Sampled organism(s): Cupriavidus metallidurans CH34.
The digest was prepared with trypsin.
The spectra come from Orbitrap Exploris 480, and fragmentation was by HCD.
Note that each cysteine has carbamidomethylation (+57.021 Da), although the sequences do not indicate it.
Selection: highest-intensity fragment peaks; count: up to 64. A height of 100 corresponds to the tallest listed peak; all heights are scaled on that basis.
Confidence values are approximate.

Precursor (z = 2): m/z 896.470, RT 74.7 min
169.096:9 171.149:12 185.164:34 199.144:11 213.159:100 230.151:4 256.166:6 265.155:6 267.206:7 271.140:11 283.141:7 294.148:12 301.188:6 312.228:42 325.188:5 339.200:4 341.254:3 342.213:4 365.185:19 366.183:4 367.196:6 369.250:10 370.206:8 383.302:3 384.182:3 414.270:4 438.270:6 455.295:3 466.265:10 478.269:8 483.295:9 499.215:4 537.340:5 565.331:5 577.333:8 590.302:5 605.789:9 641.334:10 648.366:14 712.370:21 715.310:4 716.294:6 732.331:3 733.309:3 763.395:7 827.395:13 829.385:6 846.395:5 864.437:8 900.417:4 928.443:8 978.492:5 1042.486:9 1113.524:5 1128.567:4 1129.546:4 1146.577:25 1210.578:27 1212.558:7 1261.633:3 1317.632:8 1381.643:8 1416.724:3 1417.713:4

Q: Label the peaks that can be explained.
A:
294.148  y2
365.185  y3
478.269  y4
641.334  y5
712.370  y6
827.395  y7
928.443  y8
1042.486  y9
1113.524  y10
1210.578  y11
605.789  y11 2+
1381.643  y13
213.159  b2
312.228  b3
230.151  y2-CH4SO
301.188  y3-CH4SO
414.270  y4-CH4SO
577.333  y5-CH4SO
648.366  y6-CH4SO
763.395  y7-CH4SO
978.492  y9-CH4SO
1146.577  y11-CH4SO
565.331  b6-NH3
185.164  a2
169.096  int(PA)
171.149  int(VV-CO)
199.144  int(VV)
256.166  int(VVG)
271.140  int(VGN)
283.141  int(NPA)
369.250  int(LVVG)
370.206  int(VVGN)
499.215  int(PANTN[Deamidated])

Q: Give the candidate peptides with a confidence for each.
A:
1. VLVVGNPANTN[Deamidated]AYIAM[Oxidation]K	confident

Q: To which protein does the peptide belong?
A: Malate dehydrogenase (mdh, Q1LKG0), residues 127 to 143.

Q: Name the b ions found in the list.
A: b2 and b3.

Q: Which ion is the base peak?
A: m/z 213.159 corresponds to b2, i.e. the first 2 residues (VL), charge 1+.